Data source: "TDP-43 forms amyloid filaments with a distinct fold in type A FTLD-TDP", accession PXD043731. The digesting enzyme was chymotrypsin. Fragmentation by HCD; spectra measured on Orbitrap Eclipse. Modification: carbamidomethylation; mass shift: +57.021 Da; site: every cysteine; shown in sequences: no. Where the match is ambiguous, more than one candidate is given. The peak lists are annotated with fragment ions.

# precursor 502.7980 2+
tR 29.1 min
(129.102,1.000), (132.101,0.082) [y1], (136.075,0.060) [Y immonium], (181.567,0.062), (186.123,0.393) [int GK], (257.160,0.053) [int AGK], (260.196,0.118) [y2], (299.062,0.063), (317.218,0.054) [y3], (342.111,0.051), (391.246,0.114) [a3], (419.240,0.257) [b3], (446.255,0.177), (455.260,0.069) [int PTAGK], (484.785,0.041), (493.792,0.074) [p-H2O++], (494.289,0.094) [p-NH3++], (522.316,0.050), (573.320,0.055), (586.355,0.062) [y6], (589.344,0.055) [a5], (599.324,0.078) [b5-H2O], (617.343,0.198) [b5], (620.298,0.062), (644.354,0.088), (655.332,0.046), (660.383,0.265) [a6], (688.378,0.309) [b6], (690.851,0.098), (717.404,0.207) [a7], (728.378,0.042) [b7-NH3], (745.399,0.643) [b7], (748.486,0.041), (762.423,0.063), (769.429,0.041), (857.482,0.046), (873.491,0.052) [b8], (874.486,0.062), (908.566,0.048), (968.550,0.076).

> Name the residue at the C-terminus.
Leucine or isoleucine, written L/I.

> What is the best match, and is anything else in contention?
RYVPTAGKL
Chance of being right: 99%
Not ruled out: n/a

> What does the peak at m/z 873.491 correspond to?
m/z 873.491 is due to b8, that is, the first 8 residues (RYVPTAGK), charge 1+.